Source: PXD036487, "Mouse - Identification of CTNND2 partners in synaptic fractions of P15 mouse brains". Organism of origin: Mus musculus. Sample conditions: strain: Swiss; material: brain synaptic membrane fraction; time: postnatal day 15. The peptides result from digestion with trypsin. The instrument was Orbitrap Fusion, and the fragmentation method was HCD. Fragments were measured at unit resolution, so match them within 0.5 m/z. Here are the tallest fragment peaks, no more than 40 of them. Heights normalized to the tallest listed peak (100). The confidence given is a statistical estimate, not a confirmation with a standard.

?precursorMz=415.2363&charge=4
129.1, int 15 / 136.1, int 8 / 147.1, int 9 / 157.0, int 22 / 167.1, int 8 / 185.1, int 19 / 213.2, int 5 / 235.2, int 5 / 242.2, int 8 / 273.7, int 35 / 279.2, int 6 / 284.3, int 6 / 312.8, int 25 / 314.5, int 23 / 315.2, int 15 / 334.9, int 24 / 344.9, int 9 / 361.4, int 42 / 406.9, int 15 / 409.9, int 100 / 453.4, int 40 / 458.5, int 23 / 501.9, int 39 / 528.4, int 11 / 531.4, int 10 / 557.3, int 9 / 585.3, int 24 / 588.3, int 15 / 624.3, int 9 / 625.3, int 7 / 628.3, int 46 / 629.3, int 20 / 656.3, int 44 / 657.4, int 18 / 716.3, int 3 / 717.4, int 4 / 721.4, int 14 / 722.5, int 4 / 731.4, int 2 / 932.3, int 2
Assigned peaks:
  409.9 y7++
  656.3 b8+
  361.4 y6++
  453.4 y8++ or y14+++
  501.9 y9++
  312.8 y5++
  585.3 b7+
  334.9 y9+++
  157.0 y1-H2O+
  657.4 b8+ 13C
  721.4 y6+
  528.4 b6+ or y10-H2O++
  624.3 y5+
  722.5 y6+ 13C
Best candidate: GSRAVGGAPSPPPPVRR
Posterior probability: 0.90
Competing matches: n/a
Theoretical neutral mass: 1656.9172 Da; Explained intensity: 56%; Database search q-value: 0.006; Protein match: TBC1 domain family member 10B (Tbc1d10b, Q8BHL3); Residues whose order the peaks leave open: G1-G7, P9-S10, P13-R17